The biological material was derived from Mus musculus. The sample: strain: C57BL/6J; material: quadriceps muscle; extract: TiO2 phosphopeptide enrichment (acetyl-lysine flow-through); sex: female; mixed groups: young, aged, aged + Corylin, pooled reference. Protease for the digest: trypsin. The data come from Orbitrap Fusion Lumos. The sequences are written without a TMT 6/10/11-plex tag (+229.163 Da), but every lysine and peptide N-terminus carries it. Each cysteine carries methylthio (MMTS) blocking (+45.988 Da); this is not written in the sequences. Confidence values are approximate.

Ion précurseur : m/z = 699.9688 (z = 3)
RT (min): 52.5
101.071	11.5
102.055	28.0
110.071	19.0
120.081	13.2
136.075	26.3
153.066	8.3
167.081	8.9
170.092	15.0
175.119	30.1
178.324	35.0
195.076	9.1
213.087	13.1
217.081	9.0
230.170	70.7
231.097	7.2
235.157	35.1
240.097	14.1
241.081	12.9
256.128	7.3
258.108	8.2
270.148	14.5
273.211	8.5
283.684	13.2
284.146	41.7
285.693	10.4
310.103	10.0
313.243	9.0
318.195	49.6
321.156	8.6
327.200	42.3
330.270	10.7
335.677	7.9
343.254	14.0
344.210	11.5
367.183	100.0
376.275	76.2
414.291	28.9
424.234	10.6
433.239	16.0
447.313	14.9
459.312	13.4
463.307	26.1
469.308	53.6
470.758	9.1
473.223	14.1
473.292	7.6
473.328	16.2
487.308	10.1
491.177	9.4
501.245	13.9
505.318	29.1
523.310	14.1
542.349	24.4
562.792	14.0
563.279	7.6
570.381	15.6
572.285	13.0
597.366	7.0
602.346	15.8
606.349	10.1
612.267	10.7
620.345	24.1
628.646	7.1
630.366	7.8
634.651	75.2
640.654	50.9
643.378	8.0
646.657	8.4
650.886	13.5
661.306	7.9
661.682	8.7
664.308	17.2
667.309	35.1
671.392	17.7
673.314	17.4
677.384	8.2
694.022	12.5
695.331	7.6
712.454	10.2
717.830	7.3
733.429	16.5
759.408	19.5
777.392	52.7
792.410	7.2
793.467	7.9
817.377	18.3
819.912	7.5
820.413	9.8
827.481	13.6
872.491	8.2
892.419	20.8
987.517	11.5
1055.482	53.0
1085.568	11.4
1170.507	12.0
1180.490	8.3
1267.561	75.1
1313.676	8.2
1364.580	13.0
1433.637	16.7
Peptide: RT[+79.9663]PS[+79.9663]PDYDLYYYR
Match confidence: 99%
Precursor error: -0.1 ppm
Matched intensity: 36%
Protein's organism: Mus musculus
Order not shown by the fragments: R1-T2, P3-S4
Explained peaks: 175.12 y1, 501.25 y3, 664.31 y4, 777.39 y5, 892.42 y6, 1055.48 y7, 1170.51 y8, 1267.56 y9, 284.15 b2^2+, 321.16 y2-NH3, 1433.64 y11-H3PO4, 469.31 b2-H3PO4, 235.16 b2-H3PO4^2+, 283.68 b3-H3PO4^2+, 367.18 b4-H3PO4^2+, 473.22 b6-H3PO4^2+, 612.27 b8-H3PO4^2+, 667.31 parent-H3PO4^3+, 491.18 PDYD internal, 136.08 imm Y, 230.17 whole tag